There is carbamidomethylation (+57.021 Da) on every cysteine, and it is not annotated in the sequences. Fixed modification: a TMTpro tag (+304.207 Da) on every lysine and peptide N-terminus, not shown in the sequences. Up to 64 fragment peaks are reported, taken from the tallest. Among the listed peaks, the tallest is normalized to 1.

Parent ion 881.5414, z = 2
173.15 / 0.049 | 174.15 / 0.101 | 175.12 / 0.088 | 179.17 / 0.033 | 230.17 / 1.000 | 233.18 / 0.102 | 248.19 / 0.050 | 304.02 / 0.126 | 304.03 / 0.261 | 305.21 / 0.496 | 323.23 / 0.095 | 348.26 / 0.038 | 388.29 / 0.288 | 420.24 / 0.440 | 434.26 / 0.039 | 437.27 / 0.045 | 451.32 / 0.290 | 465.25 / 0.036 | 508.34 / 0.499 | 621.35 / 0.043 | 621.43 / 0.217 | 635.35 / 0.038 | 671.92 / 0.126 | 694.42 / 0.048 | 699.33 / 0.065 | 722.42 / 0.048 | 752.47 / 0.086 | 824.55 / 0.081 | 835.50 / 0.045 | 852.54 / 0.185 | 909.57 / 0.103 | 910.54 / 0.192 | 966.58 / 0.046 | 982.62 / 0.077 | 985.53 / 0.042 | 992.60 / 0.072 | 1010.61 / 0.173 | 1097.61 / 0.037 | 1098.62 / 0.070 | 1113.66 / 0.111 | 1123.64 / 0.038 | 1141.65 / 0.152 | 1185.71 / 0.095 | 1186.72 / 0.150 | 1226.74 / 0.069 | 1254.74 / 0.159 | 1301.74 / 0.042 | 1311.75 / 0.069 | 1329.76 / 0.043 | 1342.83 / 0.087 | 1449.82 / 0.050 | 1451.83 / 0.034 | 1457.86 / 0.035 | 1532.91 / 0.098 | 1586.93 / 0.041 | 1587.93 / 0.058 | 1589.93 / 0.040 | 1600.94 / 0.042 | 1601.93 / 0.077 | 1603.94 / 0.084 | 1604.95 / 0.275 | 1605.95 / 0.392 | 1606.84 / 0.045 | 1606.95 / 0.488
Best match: DKGTMLGK
Posterior probability: 99%
Modifications: only the fixed ones
Elemental formula: C59[13C]21H139N13[15N]6O21S
Theoretical neutral mass: 1761.0640 Da
Protein's organism: Rattus norvegicus
Order not shown by the fragments: none
Identified fragments:
ion	m/z
y1	451.32
y2	508.34
y3	621.43
y4	752.47
y6	910.54
y7	1342.83
y7++	671.92
b1	420.24
b2	852.54
b3	909.57
b4	1010.61
b5	1141.65
b6	1254.74
b7	1311.75
b4-H2O	992.60
b5-H2O	1123.64
a2	824.55
a4	982.62
a5	1113.66
a6	1226.74
internal-KGTM	722.42
tag ion	305.21

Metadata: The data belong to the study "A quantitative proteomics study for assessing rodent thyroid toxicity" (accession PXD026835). Sample organism: Rattus norvegicus. Experimental condition: strain: Wistar (RjHan:WI), male; material: liver; fraction: 1. The enzyme used for digestion was trypsin. Fragmentation was carried out by HCD, with Q Exactive HF as the instrument.